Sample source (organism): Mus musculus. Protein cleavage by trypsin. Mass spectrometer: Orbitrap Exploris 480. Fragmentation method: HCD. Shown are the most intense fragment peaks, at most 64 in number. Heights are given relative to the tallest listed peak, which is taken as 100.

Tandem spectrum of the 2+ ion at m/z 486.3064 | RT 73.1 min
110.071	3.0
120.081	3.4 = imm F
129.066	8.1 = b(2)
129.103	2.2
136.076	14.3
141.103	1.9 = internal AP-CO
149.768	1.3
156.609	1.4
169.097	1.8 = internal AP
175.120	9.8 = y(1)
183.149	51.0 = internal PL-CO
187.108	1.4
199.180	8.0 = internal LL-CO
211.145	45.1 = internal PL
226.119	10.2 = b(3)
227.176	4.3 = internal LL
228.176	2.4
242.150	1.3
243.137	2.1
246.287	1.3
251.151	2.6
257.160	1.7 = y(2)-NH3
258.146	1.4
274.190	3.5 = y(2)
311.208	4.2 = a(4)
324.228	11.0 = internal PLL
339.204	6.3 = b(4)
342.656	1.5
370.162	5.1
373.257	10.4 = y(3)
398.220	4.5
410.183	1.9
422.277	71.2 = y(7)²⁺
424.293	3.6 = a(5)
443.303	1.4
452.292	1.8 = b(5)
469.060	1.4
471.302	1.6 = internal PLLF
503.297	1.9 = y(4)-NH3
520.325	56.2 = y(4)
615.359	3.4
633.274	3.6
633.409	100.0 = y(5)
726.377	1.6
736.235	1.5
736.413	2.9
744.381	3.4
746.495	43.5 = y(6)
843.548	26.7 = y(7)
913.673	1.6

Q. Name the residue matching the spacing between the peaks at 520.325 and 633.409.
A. A gap of 113.084 fits leucine or isoleucine (L/I), residue mass 113.084.

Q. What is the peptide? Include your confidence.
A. {"GAPLLFVVR": 0.99}